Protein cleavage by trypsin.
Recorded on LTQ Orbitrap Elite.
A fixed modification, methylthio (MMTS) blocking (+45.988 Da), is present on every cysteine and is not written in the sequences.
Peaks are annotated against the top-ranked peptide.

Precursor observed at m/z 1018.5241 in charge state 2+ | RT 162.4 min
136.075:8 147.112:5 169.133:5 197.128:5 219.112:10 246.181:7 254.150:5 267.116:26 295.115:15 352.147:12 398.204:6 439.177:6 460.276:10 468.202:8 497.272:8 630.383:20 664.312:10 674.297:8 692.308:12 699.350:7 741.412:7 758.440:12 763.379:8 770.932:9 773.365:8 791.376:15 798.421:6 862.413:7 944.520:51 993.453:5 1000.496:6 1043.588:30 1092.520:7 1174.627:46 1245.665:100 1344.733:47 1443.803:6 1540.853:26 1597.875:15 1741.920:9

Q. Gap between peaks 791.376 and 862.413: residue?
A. Peak-to-peak difference 71.037; matches alanine (A), residue mass 71.037.

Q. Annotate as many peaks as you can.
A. 136.08 = Y immonium, 147.11 = y1, 169.13 = internal-PV-CO, 197.13 = internal-PV, 246.18 = y2, 254.15 = internal-GPV, 267.12 = a2, 295.12 = b2, 460.28 = y4, 630.38 = y6, 664.31 = a7, 674.30 = b7-H2O, 692.31 = b7, 741.41 = y7-NH3, 758.44 = y7, 763.38 = a8, 770.93 = y14++, 773.37 = b8-H2O, 791.38 = b8, 862.41 = b9, 944.52 = y8, 993.45 = b10, 1043.59 = y9, 1092.52 = b11, 1174.63 = y10, 1245.67 = y11, 1344.73 = y12, 1443.80 = y13, 1540.85 = y14, 1597.88 = y15, 1741.92 = y17

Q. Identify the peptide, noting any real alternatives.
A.
* YMGSGPVVAMVWQGLDVVK [99%]

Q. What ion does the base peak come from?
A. m/z 1245.665 represents y11, namely the last 11 residues (AMVWQGLDVVK), charge 1+.

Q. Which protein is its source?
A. Nucleoside diphosphate kinase (HPBE_LOCUS6223, A0A183FHH5), residues 96 to 114.

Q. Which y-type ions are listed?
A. y1, y2, y4, y6, y7, y8, y9, y10, y11, y12, y13, y14, y15 and y17.

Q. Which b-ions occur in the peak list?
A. b2, b7, b8, b9, b10 and b11.